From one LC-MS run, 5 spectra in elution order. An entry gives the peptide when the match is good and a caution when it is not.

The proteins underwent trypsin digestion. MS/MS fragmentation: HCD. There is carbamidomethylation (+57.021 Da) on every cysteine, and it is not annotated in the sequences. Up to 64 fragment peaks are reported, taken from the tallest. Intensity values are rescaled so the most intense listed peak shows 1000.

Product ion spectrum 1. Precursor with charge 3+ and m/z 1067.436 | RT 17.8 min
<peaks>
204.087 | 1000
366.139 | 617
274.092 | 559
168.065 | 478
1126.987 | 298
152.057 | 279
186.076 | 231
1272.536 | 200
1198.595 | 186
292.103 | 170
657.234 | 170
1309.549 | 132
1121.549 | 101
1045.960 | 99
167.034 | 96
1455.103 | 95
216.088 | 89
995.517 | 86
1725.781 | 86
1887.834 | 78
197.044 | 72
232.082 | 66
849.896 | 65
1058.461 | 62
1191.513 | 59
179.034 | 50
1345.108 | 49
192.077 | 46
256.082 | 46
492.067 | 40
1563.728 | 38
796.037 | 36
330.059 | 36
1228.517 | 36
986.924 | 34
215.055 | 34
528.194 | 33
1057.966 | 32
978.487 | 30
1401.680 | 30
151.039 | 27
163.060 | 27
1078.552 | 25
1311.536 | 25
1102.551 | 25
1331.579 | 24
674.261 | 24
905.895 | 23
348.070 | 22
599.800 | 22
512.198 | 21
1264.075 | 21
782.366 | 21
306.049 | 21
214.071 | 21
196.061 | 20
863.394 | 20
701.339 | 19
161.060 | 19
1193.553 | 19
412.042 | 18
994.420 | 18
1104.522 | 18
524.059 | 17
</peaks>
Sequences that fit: unidentified

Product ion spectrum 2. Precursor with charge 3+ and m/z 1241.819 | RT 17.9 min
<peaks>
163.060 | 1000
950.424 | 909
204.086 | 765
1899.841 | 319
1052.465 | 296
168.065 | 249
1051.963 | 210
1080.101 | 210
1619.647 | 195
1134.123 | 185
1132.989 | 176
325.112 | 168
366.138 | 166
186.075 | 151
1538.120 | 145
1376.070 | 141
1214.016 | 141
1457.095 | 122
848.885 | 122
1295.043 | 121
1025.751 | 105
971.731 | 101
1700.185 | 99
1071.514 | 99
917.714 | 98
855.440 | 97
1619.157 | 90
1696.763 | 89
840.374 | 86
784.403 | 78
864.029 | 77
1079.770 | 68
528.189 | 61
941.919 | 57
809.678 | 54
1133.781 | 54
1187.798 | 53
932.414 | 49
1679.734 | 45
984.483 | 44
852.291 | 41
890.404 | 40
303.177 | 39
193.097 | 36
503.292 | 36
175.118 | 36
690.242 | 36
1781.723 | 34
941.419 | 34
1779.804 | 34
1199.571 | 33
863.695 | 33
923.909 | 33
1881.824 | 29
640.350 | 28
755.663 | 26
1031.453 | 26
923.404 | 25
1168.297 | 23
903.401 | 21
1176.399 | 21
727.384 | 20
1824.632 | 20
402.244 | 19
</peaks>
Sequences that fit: {"GYYN[Glycan:HexNAc2Hex10]QSEGGSHTIQR": "fairly confident"}
Fragment annotation:
  175.12 y(1)
  303.18 y(2)
  855.44 y(8)
  984.48 y(9)
  1071.51 y(10)
  1199.57 y(11)
  193.10 a(2)
  168.07 HexNAc-2H2O oxonium
  186.08 HexNAc-H2O oxonium
  204.09 HexNAc oxonium
  366.14 HexHexNAc oxonium
  528.19 Hex2HexNAc oxonium
  755.66 Y3+++
  809.68 Y4+++
  848.89 Y0++
  863.70 Y5+++
  950.42 Y1++
  1051.96 Y2++
  1132.99 Y3++
  1214.02 Y4++
  1295.04 Y5++
  1696.76 Y0
  1899.84 Y1
  864.03 Y5+++ isotope
  1052.47 Y2++ isotope

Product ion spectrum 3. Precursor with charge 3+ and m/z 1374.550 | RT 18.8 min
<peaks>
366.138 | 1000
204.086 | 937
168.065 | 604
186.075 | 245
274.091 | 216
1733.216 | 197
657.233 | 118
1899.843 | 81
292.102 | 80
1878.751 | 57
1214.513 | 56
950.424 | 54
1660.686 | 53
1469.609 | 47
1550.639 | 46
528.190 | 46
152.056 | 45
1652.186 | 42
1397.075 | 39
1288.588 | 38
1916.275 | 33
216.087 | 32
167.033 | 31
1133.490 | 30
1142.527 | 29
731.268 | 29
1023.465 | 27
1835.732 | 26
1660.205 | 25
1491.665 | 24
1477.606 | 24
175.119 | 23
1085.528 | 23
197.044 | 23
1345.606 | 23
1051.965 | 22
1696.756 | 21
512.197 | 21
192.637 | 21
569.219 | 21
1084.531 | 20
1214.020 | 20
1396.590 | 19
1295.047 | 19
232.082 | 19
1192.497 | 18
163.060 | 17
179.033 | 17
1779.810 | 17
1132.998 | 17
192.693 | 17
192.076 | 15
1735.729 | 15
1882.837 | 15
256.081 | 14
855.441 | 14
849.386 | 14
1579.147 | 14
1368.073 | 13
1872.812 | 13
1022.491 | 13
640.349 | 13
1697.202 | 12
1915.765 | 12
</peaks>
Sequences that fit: unidentified

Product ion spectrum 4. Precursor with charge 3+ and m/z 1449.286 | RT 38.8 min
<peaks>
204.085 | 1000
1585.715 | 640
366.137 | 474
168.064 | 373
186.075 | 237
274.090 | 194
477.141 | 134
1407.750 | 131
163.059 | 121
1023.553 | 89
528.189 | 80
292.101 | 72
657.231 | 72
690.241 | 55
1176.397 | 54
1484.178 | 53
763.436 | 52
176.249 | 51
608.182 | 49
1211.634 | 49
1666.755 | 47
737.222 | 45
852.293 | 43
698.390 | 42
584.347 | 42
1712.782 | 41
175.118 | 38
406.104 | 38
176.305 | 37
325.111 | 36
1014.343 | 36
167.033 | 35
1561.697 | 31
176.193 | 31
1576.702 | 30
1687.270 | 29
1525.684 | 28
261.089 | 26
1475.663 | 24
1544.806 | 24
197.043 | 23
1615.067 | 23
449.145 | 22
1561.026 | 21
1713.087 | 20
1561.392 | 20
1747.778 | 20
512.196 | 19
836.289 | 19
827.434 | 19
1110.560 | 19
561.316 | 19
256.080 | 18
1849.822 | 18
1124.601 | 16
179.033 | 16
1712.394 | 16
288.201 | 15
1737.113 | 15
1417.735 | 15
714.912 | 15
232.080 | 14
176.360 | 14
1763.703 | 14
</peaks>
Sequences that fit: unidentified

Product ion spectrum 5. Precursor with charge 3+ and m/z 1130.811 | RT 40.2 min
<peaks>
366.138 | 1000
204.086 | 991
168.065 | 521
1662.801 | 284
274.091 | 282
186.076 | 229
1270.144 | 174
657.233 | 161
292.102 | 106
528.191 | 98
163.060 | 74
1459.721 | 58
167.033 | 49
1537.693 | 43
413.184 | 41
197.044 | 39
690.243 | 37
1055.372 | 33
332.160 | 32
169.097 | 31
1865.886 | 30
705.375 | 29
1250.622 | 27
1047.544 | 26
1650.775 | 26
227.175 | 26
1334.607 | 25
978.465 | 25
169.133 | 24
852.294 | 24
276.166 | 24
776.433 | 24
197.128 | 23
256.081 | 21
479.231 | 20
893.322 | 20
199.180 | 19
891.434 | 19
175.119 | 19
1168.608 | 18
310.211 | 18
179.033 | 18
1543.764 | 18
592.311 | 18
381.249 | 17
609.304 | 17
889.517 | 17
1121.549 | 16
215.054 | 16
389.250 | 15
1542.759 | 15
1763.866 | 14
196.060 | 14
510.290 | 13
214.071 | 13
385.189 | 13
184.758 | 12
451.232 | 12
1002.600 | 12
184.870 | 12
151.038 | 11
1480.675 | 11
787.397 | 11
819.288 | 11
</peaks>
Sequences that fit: unidentified